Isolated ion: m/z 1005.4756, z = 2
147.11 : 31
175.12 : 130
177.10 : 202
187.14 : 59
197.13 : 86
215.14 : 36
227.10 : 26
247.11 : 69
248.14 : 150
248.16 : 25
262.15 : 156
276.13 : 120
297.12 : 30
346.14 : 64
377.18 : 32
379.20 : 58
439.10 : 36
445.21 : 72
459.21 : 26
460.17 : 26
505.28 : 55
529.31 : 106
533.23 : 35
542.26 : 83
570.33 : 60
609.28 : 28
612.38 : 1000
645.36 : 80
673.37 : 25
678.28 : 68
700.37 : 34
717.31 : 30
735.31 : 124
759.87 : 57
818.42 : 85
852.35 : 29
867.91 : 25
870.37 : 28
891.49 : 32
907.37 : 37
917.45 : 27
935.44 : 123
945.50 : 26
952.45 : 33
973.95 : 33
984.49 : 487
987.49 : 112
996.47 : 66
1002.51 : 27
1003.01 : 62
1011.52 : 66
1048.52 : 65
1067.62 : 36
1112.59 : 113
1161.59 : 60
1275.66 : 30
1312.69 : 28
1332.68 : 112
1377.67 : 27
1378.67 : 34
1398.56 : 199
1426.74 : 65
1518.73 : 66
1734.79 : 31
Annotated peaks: y1 at 175.12, a1 at 177.10, a2 at 248.14, b2 at 276.13, b3 at 377.18, y5 at 612.38, b6 at 678.28, y13++ at 759.87, y15++ at 867.91, y8 at 984.49, precursor-H2O++ at 996.47, y9 at 1112.59, y10 at 1275.66, y11 at 1332.68, b12 at 1398.56, y13 at 1518.73, y15 at 1734.79
Ranking: {"[Carbamidomethyl]-FATDGEGYKPC[Carbamidomethyl]DPQVIR": 0.70, "other": 0.30}
Observed mass: 2008.937 Da

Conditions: Derived from Mus musculus. Sample conditions: genotype: wild type. Enzyme used for proteolysis: trypsin. Instrument: Q Exactive Plus, HCD.